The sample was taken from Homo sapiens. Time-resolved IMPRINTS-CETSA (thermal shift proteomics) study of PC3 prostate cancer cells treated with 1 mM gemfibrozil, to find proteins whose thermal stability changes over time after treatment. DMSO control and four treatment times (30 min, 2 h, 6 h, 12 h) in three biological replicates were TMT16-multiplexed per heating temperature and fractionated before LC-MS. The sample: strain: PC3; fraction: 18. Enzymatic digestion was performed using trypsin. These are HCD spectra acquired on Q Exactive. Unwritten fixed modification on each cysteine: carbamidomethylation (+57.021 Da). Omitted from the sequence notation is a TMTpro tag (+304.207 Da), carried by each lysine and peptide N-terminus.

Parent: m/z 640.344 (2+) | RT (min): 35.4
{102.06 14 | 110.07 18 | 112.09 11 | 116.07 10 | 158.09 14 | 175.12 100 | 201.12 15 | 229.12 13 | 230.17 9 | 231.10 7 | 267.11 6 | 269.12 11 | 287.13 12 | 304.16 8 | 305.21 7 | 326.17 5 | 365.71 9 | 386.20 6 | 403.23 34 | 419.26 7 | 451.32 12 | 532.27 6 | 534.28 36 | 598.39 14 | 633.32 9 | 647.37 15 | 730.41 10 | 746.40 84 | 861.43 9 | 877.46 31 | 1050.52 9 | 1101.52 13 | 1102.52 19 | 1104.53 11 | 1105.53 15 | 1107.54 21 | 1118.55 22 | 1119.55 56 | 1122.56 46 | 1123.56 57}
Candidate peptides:
#1 NDLTEVER, probability 99%
Modified residues: only the fixed ones
Chemical formula: C47[13C]7H91N13[15N]2O20
Monoisotopic mass: 1278.6740 Da
Explained intensity: 55%
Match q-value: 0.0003
Source protein: Proteasome activator complex subunit 4 (PSME4, Q14997)
Protein positions: 527-534
Observed mass: 1278.673 Da
Order taken from the database: none
Matched peaks:
y1: 175.12
y6: 746.40
b2: 534.28
y3: 403.23
b5: 877.46
b3: 647.37
DL-CO internal: 201.12
E immonium: 102.06
y1-NH3: 158.09
DL internal: 229.12
y2-NH3: 287.13
R-NH3 immonium: 112.09
b4-H2O: 730.41
y7: 861.43
y5: 633.32
y2: 304.16
b1: 419.26
TE internal: 231.10
intact tag: 305.21
y4: 532.27
y3-NH3: 386.20